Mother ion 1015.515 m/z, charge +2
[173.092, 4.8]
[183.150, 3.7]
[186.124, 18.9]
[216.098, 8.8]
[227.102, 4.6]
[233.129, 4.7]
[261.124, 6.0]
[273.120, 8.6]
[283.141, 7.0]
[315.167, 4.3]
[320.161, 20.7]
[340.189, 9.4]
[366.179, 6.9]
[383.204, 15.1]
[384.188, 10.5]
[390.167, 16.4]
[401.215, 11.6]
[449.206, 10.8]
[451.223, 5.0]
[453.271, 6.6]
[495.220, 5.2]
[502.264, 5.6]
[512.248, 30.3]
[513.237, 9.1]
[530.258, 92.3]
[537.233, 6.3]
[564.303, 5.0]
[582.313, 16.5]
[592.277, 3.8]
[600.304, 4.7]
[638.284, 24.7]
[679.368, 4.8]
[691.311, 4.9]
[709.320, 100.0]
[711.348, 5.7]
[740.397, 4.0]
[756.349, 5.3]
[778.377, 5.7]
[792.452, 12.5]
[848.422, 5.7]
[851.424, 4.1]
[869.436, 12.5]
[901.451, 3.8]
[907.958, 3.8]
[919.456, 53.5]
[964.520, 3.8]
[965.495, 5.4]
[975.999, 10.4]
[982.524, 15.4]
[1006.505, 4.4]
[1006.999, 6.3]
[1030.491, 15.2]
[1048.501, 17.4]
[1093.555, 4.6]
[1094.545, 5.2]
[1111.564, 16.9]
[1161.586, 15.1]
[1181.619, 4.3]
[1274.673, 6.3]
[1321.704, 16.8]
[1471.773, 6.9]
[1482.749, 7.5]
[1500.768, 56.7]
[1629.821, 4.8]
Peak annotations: no ion series assigned
Best hit: not identified

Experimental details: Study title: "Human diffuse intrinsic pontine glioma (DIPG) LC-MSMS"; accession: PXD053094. The sample under study is from Homo sapiens. Conditions of this sample: material: anti-Flag immunoprecipitate from whole-cell lysate; extract: Flag affinity pull-down, SDS-PAGE gel bands. Protein digestion was performed with trypsin. The peptide ions were fragmented by HCD; the mass spectrometer was Q Exactive HF.